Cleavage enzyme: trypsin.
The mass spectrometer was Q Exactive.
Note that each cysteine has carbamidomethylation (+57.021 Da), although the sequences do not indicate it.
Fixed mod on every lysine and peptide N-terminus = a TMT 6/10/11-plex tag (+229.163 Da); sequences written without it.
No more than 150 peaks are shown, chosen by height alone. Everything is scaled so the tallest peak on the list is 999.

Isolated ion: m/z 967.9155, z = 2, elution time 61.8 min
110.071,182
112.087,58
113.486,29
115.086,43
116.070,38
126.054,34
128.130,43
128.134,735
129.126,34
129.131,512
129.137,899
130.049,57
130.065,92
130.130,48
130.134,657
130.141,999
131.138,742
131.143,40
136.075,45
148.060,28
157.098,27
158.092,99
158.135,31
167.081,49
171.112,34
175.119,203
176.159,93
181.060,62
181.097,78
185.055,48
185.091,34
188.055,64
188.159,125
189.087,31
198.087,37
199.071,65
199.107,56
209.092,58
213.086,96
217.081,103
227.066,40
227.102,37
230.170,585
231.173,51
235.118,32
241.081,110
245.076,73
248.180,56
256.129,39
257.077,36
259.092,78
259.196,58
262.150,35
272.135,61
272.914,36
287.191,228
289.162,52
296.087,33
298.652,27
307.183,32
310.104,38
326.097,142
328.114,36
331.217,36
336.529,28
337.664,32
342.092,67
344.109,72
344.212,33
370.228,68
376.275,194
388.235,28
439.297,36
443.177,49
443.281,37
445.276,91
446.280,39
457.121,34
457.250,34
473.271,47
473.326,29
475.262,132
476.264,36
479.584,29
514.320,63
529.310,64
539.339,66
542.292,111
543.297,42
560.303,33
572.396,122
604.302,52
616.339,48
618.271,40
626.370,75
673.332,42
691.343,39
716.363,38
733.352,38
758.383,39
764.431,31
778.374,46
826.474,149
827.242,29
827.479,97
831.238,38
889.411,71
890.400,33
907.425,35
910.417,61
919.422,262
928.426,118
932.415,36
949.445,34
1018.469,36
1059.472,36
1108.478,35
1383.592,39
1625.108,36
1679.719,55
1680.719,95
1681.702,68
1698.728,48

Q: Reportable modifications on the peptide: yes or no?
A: Yes, it has phosphorylation on S8.

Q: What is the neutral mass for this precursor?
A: Multiplying (m/z − 1.00728) by 2 gives a neutral mass of 1933.816 Da.

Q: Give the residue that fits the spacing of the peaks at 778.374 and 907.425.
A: Between the peaks lies a gap of 129.051, matching glutamate (E), for which the residue mass is 129.043.

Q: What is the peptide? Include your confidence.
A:
* GWSMSEQS[Phospho]EESVGGR | confident

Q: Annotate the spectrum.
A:
ion	m/z
imm(R-NH3)	112.087
tag reporter	128.130
tag reporter	128.134
tag reporter	129.126
tag reporter	129.131
tag reporter	129.137
tag reporter	130.130
tag reporter	130.134
tag reporter	130.141
tag reporter	131.138
tag reporter	131.143
y1-NH3	158.092
y1	175.119
tag ion	230.170
tag ion 13C	231.173
a1	259.196
y3-NH3	272.135
b1	287.191
y3	289.162
a2	445.276
a2 13C	446.280
y5-H2O	457.250
b2	473.271
y5	475.262
y5 13C	476.264
b3-H2O	542.292
b3-H2O 13C	543.297
b3	560.303
y6	604.302
b4-H2O	673.332
b4	691.343
y7	733.352
b5	778.374
b6-H2O	889.411
b6	907.425
y10-H3PO4	1059.472

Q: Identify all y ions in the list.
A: y1, y3, y5, y6 and y7.